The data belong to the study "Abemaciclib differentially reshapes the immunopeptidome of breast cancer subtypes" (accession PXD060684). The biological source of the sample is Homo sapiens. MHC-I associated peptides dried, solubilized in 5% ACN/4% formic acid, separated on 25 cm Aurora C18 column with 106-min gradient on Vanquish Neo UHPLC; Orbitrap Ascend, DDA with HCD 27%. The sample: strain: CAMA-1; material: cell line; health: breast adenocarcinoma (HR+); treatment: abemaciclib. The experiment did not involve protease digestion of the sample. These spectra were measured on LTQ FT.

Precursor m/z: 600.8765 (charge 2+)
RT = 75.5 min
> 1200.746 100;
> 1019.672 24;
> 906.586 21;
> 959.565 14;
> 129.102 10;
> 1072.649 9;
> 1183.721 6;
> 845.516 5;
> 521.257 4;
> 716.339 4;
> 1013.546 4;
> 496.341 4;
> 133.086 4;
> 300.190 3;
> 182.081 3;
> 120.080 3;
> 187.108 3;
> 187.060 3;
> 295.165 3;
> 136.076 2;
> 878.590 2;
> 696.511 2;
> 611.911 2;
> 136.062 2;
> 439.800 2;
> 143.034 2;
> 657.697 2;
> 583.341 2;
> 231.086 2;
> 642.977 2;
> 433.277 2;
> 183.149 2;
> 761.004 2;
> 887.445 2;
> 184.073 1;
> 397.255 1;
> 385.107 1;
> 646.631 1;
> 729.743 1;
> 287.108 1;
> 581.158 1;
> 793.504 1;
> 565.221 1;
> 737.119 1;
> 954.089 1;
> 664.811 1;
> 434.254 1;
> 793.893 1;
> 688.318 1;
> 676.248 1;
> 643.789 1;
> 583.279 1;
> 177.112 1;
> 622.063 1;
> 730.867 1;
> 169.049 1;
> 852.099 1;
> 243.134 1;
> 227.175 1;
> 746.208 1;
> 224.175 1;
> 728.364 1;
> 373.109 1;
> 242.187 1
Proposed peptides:
* KLNPRLAILY [0.99]
Mods: none
Elemental formula: C57H97N15O13
Precursor mass error: -0.5 ppm
Intensity explained: 64%
Backbone bonds with an ion: 6 of 9
Stretches of unproven order: P4-A7
Interpreted peaks:
m/z 136.076: imm. Y
m/z 182.081: y1
m/z 224.175: b2-H2O
m/z 242.187: b2
m/z 295.165: y2
m/z 397.255: b7^2
m/z 793.504: b7
m/z 845.516: y7
m/z 878.590: a8
m/z 906.586: b8
m/z 959.565: y8
m/z 1019.672: b9
m/z 1072.649: y9
m/z 1200.746: parent